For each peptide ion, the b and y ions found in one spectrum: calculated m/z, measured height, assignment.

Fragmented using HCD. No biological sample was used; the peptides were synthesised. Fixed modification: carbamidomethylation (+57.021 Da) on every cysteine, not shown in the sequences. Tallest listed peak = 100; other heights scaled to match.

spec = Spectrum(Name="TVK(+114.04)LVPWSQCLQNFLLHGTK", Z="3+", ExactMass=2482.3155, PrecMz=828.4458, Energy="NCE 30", peak_list=[(147.113, 5, "y1"), (201.123, 6, "b2"), (305.182, 13, "y3"), (442.241, 12, "y4"), (443.261, 15, "b3"), (555.325, 6, "y5"), (556.345, 6, "b4"), (655.414, 16, "b5"), (668.409, 4, "y6"), (773.396, 7, "y13++"), (866.435, 9, "y14++"), (914.962, 100, "y15++"), (929.520, 9, "y8"), (964.496, 27, "y16++"), (965.006, 30, "b15++"), (1021.038, 7, "y17++"), (1021.548, 12, "b16++"), (1057.579, 10, "y9"), (1142.107, 7, "y18++"), (1170.663, 6, "y10"), (1330.694, 7, "y11"), (1545.784, 6, "y13")])

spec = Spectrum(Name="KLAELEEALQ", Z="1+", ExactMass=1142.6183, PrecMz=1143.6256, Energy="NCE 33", peak_list=[(147.076, 13, "y1"), (242.186, 6, "b2"), (260.160, 12, "y2"), (313.223, 14, "b3"), (331.198, 4, "y3"), (442.266, 31, "b4"), (460.240, 5, "y4"), (555.350, 45, "b5"), (684.393, 55, "b6"), (702.367, 3, "y6"), (813.435, 56, "b7"), (884.472, 100, "b8"), (997.556, 77, "b9")])

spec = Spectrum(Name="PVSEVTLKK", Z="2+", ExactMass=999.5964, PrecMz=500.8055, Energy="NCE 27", peak_list=[(147.113, 11, "y1"), (197.128, 39, "b2"), (275.208, 6, "y2"), (284.160, 5, "b3"), (388.292, 2, "y3"), (402.745, 2, "y7++"), (413.203, 6, "b4"), (452.279, 4, "y8++"), (489.340, 6, "y4"), (512.271, 8, "b5"), (588.408, 6, "y5"), (613.319, 3, "b6"), (717.451, 6, "y6"), (726.403, 3, "b7"), (804.483, 100, "y7"), (854.498, 3, "b8"), (903.551, 18, "y8")])

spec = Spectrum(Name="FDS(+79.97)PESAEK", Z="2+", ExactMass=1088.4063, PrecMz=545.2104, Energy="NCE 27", peak_list=[(147.113, 17, "y1"), (263.103, 50, "b2"), (276.155, 8, "y2"), (330.664, 19, "y6++"), (347.193, 10, "y3"), (430.101, 40, "b3"), (434.225, 26, "y4"), (471.676, 5, "y8++"), (563.267, 14, "y5"), (656.196, 4, "b5"), (660.320, 100, "y6"), (827.318, 45, "y7"), (942.345, 44, "y8")])